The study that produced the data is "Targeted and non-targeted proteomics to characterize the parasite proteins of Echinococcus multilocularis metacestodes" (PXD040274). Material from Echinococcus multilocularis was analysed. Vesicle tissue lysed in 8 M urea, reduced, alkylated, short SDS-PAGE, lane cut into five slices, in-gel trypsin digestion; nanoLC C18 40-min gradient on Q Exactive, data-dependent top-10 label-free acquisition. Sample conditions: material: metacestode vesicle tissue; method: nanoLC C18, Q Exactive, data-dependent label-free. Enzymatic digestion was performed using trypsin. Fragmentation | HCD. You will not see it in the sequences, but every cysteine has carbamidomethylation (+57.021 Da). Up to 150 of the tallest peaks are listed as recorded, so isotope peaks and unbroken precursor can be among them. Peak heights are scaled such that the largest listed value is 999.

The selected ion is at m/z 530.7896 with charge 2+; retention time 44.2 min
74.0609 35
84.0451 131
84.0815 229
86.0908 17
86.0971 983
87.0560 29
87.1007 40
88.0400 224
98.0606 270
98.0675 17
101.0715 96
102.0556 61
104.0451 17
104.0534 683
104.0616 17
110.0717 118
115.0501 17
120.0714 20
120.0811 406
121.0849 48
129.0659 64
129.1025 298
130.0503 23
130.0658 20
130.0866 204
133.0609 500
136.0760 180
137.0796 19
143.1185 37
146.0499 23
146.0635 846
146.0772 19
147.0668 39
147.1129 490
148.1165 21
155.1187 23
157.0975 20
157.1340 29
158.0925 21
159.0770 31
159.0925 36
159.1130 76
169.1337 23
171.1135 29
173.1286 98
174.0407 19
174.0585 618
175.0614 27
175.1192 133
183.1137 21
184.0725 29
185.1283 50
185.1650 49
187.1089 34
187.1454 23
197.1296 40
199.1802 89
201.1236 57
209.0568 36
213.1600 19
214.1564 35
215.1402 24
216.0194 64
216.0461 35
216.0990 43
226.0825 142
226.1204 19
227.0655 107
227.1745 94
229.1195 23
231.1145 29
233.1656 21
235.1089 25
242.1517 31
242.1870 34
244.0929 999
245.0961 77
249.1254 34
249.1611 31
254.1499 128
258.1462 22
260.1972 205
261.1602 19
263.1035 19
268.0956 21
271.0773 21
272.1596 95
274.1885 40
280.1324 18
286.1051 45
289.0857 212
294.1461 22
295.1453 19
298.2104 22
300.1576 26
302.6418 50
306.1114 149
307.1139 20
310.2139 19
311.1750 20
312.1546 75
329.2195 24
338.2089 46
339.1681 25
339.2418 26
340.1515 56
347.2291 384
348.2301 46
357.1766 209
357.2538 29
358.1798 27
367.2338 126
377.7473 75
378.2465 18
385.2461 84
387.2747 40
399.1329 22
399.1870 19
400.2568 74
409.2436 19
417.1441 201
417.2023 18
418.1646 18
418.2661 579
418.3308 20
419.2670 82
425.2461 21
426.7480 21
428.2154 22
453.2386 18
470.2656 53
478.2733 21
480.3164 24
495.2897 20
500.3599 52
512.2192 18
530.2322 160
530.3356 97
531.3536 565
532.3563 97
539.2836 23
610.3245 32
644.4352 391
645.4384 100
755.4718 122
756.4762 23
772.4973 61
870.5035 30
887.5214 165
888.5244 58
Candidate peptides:
1) (+42.01)-MDQLIASIK: very strong, 99%
Modifications: acetylation on the N-terminus | Elemental formula: C46H81N11O15S | Theoretical neutral mass: 1059.5634 Da | Precursor mass error: +1.1 ppm | Bonds covered: 7 of 8 | Species: Echinococcus multilocularis | Residues whose order the peaks leave open: none
Peak identities: 147.1129: y1+ +K; 260.1972: y2+ +I; 347.2291: y3+ +S; 418.2661: y4+ +A; 644.4352: y6+ +LI; 772.4973: y7+ +Q; 887.5214: y8+ +D; 174.0585: b1+ +(+42.01)-M; 289.0857: b2+ +D; 417.1441: b3+ +Q; 129.1025: y1-H2O+; 130.0866: y1-NH3+; 242.1870: y2-H2O+; 329.2195: y3-H2O+; 400.2568: y4-H2O+; 201.1236: y4-NH3++; 755.4718: y7-NH3+; 377.7473: y7-H2O++; 271.0773: b2-H2O+; 399.1329: b3-H2O+; 512.2192: b4-H2O+; 146.0635: a1+; 157.1340: IA-CO internal; 159.0770: AS internal; 185.1283: IA internal; 199.1802: LI-CO internal; 214.1564: QL-CO internal; 216.0990: DQ-CO internal; 227.1745: LI internal; 242.1517: QL internal; 244.0929: DQ internal; 254.1499: IAS-H2O internal; 272.1596: IAS internal; 298.2104: LIA internal; 357.1766: DQL internal; 385.2461: LIAS internal; 84.0451: imm. Q-NH3; 84.0815: imm. K-NH3; 86.0971: imm. L/I; 88.0400: imm. D; 101.0715: imm. Q; 104.0534: imm. M; 87.1007: imm. L/I iso1; 147.0668: a1+ iso1; 148.1165: y1+ iso1; 175.0614: b1+ iso1; 245.0961: DQ internal iso1; 348.2301: y3+ iso1; 358.1798: DQL internal iso1; 378.2465: y7-H2O++ iso1; 419.2670: y4+ iso1; 645.4384: y6+ iso1; 756.4762: y7-NH3+ iso1; 888.5244: y8+ iso1